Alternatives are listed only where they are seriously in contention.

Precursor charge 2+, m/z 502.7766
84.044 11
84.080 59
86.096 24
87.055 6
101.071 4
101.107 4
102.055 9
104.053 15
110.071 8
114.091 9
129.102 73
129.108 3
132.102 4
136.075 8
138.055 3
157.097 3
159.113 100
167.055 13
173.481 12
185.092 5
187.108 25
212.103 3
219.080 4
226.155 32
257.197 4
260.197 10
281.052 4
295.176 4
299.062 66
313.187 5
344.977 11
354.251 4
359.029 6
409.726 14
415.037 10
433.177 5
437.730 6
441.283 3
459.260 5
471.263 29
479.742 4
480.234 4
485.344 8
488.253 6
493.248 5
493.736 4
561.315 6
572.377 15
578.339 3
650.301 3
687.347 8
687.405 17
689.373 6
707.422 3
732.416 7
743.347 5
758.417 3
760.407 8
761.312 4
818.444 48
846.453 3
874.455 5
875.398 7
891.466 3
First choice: SVMDSPKKL (high)
Modifications: none; Formula: C43H77N11O14S; Calculated mass: 1003.5372 Da; Species: Homo sapiens
Assigned peaks:
132.102 y1
260.197 y2
485.344 y4
572.377 y5
687.405 y6
818.444 y7
409.726 y7 2+
459.260 y8 2+
187.108 b2
433.177 b4
114.091 y1-H2O
159.113 a2
295.176 internal SPK-H2O
313.187 internal SPK
354.251 internal PKK
441.283 internal SPKK
84.080 immonium K-NH3
86.096 immonium L/I
101.107 immonium K
104.053 immonium M

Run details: The sample under study is from Homo sapiens. Experimental condition: run type: fraction series; strain: SK-N-MC expressing HLA-A*02:01; material: cells; health: Ewing sarcoma; treatment: interferon gamma; dose: 100 IU/mL; time: 24 h; extract: HLA class I peptides (bb7.2 immunoprecipitation); fraction: 3. Proteolytic digestion was not part of the sample preparation. Spectra were recorded on Orbitrap Fusion using HCD fragmentation.